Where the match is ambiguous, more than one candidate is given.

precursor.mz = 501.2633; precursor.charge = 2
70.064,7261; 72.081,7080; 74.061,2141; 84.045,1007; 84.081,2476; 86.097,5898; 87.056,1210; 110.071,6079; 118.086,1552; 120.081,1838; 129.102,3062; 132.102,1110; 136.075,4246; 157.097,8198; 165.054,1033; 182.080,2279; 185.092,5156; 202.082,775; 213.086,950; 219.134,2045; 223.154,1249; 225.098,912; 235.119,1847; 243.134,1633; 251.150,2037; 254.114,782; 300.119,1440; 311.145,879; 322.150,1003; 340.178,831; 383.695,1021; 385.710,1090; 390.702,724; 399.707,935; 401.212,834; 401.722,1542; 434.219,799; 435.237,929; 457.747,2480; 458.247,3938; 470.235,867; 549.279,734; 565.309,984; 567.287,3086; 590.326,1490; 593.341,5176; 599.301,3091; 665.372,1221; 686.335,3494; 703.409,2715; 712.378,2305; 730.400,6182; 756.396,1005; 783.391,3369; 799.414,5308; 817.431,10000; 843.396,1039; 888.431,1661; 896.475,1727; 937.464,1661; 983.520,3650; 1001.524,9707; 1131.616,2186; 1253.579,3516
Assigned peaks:
  70.064 immonium P
  86.097 immonium L/I
  87.056 immonium N
  110.071 immonium H
  132.102 y1
  157.097 a2
  185.092 b2
  219.134 y2
  322.150 b3
  435.237 b4
  457.747 y8(2+)
  470.235 y4
  549.279 y5-H2O
  567.287 y5
  783.391 b7
  799.414 y7-H2O
  817.431 y7
  896.475 y8-H2O
Assignment: SPHLPHNSL, secure
Modified residues: none; Molecular formula: C44H68N14O13; Precursor mass error: +3.0 ppm; Intensity explained: 39%; Bond coverage: 7 of 8; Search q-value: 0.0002; Protein match: Histone-lysine N-methyltransferase 2C (KMT2C, Q8NEZ4); Position in protein: 1569-1577; Order not shown by the fragments: H6-N7

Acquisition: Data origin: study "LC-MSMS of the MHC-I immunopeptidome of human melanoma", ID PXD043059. Species sampled: Homo sapiens. Sample conditions: extract: MHC class I immunoprecipitated peptides. Which protease was used? None; the peptides were measured undigested. The instrument used was orbitrap.